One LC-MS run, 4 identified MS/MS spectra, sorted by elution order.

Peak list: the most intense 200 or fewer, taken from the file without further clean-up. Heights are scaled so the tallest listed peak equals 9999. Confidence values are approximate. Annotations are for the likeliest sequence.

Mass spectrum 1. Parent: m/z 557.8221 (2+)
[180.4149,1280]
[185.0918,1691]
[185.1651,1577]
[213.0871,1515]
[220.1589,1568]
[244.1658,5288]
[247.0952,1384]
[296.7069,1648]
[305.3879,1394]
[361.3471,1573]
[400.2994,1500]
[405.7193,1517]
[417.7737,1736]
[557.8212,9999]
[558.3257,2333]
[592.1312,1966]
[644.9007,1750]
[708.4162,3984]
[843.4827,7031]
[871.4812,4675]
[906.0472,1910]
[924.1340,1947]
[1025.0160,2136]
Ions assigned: 244.17 (y2), 708.42 (b6), 871.48 (b7), 185.17 (a2), 843.48 (a7), 557.82 (p++), 558.33 (p++ iso1)
Top candidate: VLRPQNYPK
How sure: 0.90
Theoretical neutral mass: 1113.6295 Da | Bond coverage: 2 of 8 | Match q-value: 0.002 | Stretches of unproven order: V1-N6, P8-K9

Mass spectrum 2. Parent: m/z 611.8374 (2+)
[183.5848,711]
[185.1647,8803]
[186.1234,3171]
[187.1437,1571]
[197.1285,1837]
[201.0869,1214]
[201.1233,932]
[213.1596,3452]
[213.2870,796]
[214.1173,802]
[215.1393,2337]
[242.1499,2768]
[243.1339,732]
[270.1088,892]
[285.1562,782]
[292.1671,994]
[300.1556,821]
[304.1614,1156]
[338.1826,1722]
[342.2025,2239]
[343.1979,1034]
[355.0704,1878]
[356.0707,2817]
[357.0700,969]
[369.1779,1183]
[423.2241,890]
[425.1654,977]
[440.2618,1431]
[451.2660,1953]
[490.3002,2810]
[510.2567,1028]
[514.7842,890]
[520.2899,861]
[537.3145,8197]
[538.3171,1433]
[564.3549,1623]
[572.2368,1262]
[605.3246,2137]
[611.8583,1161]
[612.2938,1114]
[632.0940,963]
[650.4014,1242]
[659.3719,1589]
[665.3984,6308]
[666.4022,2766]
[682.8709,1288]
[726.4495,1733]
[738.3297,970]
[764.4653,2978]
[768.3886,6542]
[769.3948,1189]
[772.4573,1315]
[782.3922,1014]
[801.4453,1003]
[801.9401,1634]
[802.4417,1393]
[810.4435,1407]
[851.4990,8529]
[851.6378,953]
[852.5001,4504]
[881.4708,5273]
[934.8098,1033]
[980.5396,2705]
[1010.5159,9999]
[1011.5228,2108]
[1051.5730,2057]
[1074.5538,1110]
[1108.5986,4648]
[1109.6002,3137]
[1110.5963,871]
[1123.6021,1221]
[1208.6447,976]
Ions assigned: 490.30 (y4), 605.32 (y5), 768.39 (y6), 881.47 (y7), 1010.52 (y8), 1123.60 (y9), 213.16 (b2), 342.20 (b3), 185.16 (a2), 769.39 (y6 iso1), 1011.52 (y8 iso1)
Top candidate: VIELYDTTLR
How sure: 0.99
Theoretical neutral mass: 1221.6605 Da | Bond coverage: 6 of 9 | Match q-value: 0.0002 | Stretches of unproven order: T7-R10
Further peaks fit a co-eluting peptide: LGAESVTILYR, 2+, precursor 611.35. Ions: 242.15 (b3), 338.18 (y2), 451.27 (y3), 564.35 (y4), 665.40 (y5), 764.47 (y6), 851.50 (y7), 980.54 (y8), 1051.57 (y9), 1108.60 (y10)

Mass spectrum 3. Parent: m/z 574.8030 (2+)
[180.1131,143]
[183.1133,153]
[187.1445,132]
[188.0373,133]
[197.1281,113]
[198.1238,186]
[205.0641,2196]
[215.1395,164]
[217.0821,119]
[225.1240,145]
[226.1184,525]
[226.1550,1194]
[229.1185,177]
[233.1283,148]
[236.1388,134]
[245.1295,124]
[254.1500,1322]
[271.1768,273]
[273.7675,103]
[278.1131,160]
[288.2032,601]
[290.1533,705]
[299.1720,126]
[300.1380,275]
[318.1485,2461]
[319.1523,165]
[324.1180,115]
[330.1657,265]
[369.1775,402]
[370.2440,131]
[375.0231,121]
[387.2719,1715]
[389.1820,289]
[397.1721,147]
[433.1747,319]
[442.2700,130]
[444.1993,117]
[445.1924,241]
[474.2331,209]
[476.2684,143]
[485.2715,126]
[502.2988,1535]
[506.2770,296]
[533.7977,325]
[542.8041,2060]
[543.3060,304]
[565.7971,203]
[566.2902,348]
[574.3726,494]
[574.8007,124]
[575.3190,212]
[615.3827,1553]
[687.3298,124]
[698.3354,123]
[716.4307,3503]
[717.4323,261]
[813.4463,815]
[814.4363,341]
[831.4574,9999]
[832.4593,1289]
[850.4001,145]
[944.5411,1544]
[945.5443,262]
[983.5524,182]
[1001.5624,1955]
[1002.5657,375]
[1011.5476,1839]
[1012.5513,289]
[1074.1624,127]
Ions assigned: 288.20 (y2), 387.27 (y3), 502.30 (y4), 615.38 (y5), 716.43 (y6), 831.46 (y7), 944.54 (y8), 1001.56 (y9), 205.06 (b2), 318.15 (b3), 433.17 (b4), 271.18 (y2-NH3), 370.24 (y3-NH3), 485.27 (y4-NH3), 813.45 (y7-H2O), 814.44 (y7-NH3), 983.55 (y9-H2O), 254.15 (b3-CH4SO), 300.14 (b3-H2O), 369.18 (b4-CH4SO), 698.34 (b7-CH4SO), 290.15 (a3), 542.80 (p-CH4SO++), 565.80 (p-H2O++), 566.29 (p-NH3++), 574.80 (p++), 187.14 (int. TL-CO), 197.13 (int. TL-H2O), 215.14 (int. TL), 217.08 (int. DT), 229.12 (int. ID), 330.17 (int. IDT), 445.19 (int. DTLD), 319.15 (b3 iso1), 543.31 (p-CH4SO++ iso1), 717.43 (y6 iso1), 832.46 (y7 iso1), 945.54 (y8 iso1), 1002.57 (y9 iso1)
Top candidate: M(+15.99)GIDTLDVLR
How sure: 0.99
Theoretical neutral mass: 1147.5907 Da | Bond coverage: 8 of 9 | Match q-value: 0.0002 | Stretches of unproven order: L9-R10

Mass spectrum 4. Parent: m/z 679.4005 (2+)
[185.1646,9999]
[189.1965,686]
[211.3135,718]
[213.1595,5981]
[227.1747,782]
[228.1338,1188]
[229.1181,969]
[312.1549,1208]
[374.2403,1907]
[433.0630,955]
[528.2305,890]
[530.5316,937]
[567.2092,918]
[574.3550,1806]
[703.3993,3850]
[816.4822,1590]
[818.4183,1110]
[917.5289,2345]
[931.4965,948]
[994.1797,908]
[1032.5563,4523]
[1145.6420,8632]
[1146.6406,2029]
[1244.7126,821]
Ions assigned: 374.24 (y3), 574.36 (y5), 703.40 (y6), 816.48 (y7), 917.53 (y8), 1032.56 (y9), 1145.64 (y10), 1244.71 (y11), 213.16 (b2), 185.16 (a2), 228.13 (int. LN), 229.12 (int. LD), 1146.64 (y10 iso1)
Top candidate: IVLDTLESLNLK
How sure: 0.99
Theoretical neutral mass: 1356.7864 Da | Bond coverage: 8 of 11 | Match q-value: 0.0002 | Stretches of unproven order: S8-L9, N10-K12

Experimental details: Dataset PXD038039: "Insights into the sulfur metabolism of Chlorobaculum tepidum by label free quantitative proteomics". The biological source of the sample is Chlorobaculum tepidum TLS. The digesting enzyme was trypsin. Fragmentation was carried out by HCD.